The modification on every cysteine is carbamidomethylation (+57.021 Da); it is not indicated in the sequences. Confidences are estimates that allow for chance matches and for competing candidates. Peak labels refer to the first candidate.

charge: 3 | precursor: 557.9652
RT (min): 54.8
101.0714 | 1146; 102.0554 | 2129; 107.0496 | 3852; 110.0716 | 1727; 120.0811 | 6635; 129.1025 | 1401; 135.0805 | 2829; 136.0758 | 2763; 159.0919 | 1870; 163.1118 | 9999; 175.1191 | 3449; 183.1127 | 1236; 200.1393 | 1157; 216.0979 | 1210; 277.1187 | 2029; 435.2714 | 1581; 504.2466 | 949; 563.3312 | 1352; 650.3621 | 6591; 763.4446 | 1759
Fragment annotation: Imm-F (120.0811), y5 (650.3621), y1 (175.1191), Imm-Y (136.0758), Imm-E (102.0554), internal FE (277.1187), y6 (763.4446), y3 (435.2714), y4 (563.3312), internal SQ (216.0979), a2 (200.1393), a1 (101.0714), b4 (504.2466)
Proposed sequence: QVFEYELLSQFLR
Certainty: 99%
Modifications: none
Molecular formula: C79H118N18O22
Monoisotopic mass: 1670.8668 Da
Share of listed intensity explained: 59%
Protein's organism: Equus caballus
Measured neutral mass: 1670.874 Da
Order not shown by the fragments: Q1-E4, Y5-L7, F11-L12

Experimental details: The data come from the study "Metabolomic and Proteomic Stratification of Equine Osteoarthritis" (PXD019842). The sample material stems from Equus caballus. Cleaved with trypsin. Instrument: Q Exactive.